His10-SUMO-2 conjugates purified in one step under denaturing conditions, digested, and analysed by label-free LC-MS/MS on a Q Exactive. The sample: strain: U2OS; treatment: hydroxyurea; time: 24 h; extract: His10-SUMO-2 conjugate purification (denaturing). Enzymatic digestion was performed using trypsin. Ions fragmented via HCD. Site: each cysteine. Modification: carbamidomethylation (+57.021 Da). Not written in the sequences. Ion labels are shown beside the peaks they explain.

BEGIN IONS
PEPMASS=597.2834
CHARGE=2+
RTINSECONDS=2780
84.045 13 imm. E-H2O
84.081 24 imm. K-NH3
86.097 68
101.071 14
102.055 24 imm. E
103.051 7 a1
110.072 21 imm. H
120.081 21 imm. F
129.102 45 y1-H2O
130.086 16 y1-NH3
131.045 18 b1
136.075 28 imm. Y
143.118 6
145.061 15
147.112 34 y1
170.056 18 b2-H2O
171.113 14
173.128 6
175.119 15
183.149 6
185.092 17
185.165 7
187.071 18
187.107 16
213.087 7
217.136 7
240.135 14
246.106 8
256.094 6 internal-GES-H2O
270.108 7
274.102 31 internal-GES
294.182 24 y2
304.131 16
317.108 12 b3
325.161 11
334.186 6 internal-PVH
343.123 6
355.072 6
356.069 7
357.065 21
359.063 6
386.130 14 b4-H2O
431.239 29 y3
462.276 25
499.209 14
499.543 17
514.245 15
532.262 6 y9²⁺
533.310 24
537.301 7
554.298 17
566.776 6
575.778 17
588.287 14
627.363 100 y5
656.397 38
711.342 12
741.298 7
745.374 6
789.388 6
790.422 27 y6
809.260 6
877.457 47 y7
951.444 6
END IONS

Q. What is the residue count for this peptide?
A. A total of 10 residues.

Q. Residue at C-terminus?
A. K, lysine.

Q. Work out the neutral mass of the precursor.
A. Using (m/z − 1.00728) × 2, the mass is 1192.552 Da.

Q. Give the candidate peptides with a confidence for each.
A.
#1 [Carbamyl]-SGESYPVHFK (confident)

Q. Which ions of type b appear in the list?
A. b1 and b3.

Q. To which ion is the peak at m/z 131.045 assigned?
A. m/z 131.045 is b1: the first residue (S), charge 1+.